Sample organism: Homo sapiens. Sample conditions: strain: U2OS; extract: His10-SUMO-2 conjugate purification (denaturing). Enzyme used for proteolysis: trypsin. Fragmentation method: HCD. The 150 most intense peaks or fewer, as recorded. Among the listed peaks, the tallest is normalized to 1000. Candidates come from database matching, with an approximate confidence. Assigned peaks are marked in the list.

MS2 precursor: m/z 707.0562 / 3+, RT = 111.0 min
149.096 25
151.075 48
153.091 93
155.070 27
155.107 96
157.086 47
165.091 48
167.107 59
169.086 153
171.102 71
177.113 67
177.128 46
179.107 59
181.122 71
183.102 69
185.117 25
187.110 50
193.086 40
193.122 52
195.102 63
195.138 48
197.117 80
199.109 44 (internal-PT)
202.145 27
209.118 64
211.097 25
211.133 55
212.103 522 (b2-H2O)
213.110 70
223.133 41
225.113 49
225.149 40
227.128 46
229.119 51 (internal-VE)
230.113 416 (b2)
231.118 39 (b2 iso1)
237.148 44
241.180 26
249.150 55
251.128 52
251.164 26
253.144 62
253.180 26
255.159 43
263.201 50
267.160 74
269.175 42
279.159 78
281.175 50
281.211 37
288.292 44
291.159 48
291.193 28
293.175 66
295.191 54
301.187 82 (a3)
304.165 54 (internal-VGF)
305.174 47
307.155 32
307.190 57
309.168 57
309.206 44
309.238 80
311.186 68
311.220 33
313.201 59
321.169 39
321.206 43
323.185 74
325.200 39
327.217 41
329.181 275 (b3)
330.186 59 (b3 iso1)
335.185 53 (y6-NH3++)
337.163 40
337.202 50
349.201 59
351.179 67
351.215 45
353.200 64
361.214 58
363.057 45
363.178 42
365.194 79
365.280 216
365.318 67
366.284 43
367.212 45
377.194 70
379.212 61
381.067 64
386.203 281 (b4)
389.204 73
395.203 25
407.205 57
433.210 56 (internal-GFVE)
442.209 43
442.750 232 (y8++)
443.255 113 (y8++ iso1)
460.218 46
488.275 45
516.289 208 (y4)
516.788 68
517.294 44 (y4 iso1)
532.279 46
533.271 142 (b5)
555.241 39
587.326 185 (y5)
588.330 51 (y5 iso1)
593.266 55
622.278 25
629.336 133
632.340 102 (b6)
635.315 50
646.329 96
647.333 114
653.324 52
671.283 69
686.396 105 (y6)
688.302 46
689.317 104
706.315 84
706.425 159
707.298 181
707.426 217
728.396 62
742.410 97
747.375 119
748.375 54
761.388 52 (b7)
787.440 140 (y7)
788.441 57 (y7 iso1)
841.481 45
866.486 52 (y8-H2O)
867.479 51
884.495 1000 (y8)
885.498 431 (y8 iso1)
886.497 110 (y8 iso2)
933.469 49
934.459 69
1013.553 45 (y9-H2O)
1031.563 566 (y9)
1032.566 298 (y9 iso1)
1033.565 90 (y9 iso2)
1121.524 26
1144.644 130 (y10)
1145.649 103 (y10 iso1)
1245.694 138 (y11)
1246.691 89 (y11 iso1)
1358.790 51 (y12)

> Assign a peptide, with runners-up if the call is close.
* (+43.01)-SVVGFVELTIFPTVANLNR (confident)

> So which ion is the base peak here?
The ion observed at m/z 884.495 is y8. It represents the last 8 residues (PTVANLNR), charge 1+.

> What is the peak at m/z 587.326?
For m/z 587.326, the assignment is y5: the last 5 residues (ANLNR), charge 1+.

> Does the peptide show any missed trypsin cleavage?
None were missed.

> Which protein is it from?
Transcription initiation factor TFIID subunit 2 (TAF2, Q6P1X5), residues 44 to 62.